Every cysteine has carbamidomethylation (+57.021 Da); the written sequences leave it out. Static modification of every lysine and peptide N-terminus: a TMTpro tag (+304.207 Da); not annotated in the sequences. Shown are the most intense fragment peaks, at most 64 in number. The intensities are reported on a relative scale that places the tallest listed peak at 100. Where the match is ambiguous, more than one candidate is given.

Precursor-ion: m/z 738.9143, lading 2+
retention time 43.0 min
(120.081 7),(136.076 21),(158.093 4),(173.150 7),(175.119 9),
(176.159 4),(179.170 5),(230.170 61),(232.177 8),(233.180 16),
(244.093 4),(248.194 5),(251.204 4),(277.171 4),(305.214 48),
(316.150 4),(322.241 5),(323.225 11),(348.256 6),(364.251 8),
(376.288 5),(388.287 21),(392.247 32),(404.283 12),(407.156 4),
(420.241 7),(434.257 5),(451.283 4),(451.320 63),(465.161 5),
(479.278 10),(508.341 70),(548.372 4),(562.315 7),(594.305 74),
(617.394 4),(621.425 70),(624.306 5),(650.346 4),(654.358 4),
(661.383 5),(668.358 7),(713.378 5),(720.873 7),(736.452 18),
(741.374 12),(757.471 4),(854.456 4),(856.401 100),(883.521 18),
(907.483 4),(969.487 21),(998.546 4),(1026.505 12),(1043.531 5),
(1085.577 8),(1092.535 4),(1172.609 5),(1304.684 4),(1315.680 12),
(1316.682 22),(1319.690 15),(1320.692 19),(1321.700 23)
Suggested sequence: SSDFDLGK (99%)
Modified residues: only the fixed ones; Molecular formula: C53[13C]14H107N11[15N]4O21; Calculated monoisotopic mass: 1475.8117 Da; Share of listed intensity explained: 59%; Backbone bonds with an ion: 7 of 7; Precursor neutral mass: 1475.814 Da; Order taken from the database: none
Fragment assignments: 856.40 is b5, 594.31 is b3, 508.34 is y2, 621.43 is y3, 451.32 is y1, 305.21 is intact tag, 392.25 is b1, 969.49 is b6, 736.45 is y4, 883.52 is y5, 741.37 is b4, 1026.51 is b7, 479.28 is b2, 1085.58 is y7, 364.25 is a1, 120.08 is Imm-F, 713.38 is a4, 465.16 is SDFD internal, 998.55 is y6, 451.28 is a2

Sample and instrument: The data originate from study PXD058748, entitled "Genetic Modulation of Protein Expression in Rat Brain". Sample organism: Rattus norvegicus. Experimental condition: material: whole brain. Protein digestion was performed with trypsin. Mass spectrometer Orbitrap Fusion, fragmentation HCD.